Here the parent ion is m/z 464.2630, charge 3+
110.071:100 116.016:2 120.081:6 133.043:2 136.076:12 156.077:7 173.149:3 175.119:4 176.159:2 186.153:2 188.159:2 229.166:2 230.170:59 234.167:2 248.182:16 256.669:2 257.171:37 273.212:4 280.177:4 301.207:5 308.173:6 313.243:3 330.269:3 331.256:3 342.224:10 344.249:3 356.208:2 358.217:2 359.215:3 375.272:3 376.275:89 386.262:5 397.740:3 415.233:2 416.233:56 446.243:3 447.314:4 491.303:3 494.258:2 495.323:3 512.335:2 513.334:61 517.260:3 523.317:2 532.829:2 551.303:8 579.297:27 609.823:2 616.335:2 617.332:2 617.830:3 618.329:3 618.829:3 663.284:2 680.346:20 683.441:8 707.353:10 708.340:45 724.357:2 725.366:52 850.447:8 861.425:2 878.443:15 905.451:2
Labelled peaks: 110.071 -> imm. H, 376.275 -> y1, 513.334 -> y2, 230.170 -> intact tag, 416.233 -> b2, 708.340 -> b4, 257.171 -> y2++, 579.297 -> b3, 680.346 -> a4, 878.443 -> b5, 136.076 -> imm. Y, 342.224 -> y3++, 551.303 -> a3, 850.447 -> a5, 683.441 -> y3, 308.173 -> K(ac)H internal, 301.207 -> b1, 273.212 -> a1, 280.177 -> K(ac)H-CO internal, 397.740 -> y4-H2O++, 495.323 -> y2-H2O, 861.425 -> b5-NH3
Best candidate: (tmt)-ADYEK(ac)HK(tmt), strong
Molecular formula: C57[13C]8H101N13[15N]2O18 | Error: +1.0 ppm | Bond coverage: 6 of 6 | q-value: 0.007 | Order not fixed by the main ion series: none

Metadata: Sampled organism(s): Homo sapiens. Recorded for this sample: material: vitreous humor. The sample was digested using trypsin. Acquired on Orbitrap Exploris 480 with HCD.